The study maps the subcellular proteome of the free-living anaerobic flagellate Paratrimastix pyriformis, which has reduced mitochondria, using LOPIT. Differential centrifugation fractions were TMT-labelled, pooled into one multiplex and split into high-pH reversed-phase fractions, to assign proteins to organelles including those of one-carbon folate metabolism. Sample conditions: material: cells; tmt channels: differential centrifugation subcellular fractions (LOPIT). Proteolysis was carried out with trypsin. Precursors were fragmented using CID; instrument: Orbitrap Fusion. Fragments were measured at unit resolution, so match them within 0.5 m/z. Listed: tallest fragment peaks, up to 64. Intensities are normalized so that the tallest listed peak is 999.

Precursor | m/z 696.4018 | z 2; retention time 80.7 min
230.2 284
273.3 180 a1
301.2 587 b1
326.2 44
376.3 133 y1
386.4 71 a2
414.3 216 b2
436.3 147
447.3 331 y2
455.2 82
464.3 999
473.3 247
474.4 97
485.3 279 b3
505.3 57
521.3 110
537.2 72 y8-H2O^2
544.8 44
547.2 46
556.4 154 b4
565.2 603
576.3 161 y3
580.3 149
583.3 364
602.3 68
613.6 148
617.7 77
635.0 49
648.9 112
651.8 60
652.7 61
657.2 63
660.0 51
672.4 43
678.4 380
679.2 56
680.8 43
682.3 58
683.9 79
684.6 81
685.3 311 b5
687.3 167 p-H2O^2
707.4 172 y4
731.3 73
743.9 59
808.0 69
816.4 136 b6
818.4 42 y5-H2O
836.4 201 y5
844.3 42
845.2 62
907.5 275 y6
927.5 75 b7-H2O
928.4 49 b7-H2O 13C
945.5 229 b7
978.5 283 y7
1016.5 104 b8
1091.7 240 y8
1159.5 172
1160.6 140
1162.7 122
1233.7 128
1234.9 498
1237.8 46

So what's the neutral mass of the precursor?
Computed: 1390.789 Da. Method: (m/z − 1.00728) × 2.

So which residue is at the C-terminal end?
Lysine, symbol K.

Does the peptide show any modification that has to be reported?
Yes, it is modified: a TMT 6/10/11-plex tag on the N-terminus and a TMT 6/10/11-plex tag on K9.

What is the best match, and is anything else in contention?
[TMT6plex]-ALAAEMEAK[TMT6plex]
Confidence in the match: 0.99
Runners-up: nothing close

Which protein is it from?
Cilia- and flagella-associated protein 53 (PAPYR_8859, A0ABQ8UC68), residues 481 to 489.